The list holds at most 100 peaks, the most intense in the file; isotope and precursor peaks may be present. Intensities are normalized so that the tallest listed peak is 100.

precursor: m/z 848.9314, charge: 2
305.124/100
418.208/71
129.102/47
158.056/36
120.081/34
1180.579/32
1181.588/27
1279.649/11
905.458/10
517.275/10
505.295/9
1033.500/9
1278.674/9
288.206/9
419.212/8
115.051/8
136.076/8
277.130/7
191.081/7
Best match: [Carbamyl]-NFLVFQGDVESIASK
Estimated confidence: strong, 90%
Runners-up: -
Elemental formula: C76H117N19O25
Calculated monoisotopic mass: 1695.8468 Da
Share of listed intensity explained: 91%
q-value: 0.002
Observed mass: 1695.848 Da
Stretches of unproven order: G7-E10, S11-K15
Peak annotations: 505.295 -> y_5+ | 905.458 -> y_9+ | 1033.500 -> y_10+ | 1180.579 -> y_11+ | 1279.649 -> y_12+ | 158.056 -> b_1+ | 305.124 -> b_2+ | 418.208 -> b_3+ | 517.275 -> b_4+ | 129.102 -> y_1-H2O+ | 277.130 -> a_2+ | 120.081 -> imm(F) | 419.212 -> b_3+ isotope | 1181.588 -> y_11+ isotope

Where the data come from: Protein cleavage by trypsin. Data acquired on Q Exactive.